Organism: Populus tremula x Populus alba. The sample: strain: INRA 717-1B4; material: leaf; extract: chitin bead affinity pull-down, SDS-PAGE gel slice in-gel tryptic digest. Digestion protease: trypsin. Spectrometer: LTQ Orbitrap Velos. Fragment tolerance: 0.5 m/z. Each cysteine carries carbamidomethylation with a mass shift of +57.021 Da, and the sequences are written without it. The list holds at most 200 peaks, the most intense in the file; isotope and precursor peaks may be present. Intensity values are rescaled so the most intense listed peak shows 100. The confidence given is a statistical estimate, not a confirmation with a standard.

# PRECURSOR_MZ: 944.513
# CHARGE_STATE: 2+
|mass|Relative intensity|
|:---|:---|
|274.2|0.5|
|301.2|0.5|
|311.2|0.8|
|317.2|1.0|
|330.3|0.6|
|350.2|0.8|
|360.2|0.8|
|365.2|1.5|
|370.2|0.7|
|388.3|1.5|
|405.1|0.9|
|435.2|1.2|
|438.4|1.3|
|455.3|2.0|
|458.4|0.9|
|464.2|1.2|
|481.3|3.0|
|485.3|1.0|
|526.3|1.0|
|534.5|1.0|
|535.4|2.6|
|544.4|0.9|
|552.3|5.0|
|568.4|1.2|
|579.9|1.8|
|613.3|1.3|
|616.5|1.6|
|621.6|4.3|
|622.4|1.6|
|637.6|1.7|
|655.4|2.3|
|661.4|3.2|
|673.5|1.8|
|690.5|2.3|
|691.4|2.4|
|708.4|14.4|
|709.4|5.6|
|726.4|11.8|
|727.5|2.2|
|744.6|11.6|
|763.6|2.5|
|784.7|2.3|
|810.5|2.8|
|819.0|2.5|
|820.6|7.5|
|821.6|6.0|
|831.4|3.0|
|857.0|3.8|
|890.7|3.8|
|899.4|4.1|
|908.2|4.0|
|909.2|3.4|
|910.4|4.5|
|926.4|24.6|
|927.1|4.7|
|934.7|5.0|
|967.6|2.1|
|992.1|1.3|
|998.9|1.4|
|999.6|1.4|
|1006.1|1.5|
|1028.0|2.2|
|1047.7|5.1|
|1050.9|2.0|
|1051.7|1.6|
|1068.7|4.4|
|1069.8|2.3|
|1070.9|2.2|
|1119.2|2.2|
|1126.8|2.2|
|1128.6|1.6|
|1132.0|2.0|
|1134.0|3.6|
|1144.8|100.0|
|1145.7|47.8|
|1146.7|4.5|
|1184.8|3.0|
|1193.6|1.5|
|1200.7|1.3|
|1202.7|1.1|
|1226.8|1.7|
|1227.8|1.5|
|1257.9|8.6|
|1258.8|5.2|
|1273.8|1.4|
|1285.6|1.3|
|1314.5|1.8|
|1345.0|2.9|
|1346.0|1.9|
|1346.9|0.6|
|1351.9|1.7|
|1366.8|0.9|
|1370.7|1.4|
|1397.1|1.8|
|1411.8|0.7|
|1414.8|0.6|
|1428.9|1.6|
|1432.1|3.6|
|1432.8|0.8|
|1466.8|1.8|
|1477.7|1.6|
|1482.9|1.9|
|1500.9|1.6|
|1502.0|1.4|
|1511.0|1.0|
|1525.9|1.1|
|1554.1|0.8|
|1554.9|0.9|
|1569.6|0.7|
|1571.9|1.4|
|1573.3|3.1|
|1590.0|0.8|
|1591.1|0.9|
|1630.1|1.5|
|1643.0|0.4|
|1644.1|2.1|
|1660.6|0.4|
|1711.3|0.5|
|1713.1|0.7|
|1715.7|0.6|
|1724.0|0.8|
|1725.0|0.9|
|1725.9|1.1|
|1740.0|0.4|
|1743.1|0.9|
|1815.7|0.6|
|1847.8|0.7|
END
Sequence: GAVAASSSLPGGLGFDIAAVK
Chance of being right: 0.90
Modified residues: none | Intensity explained: 47% | Backbone bonds with an ion: 6 of 20 | Precursor neutral mass: 1887.011 Da | Residues whose order the peaks leave open: G1-S7, G11-L13, F15-K21
Fragment ions: y7 763.6 | y8 820.6 | y11 1047.7 | y12 1144.8 | y13 1257.9 | y14 1345.0 | b9 744.6 | b13 1068.7 | y12-H2O 1126.8 | y18-NH3 1644.1 | b9-H2O 726.4 | b13 isotope 1069.8 | y12 isotope 1145.7 | y13 isotope 1258.8 | y14 isotope 1346.0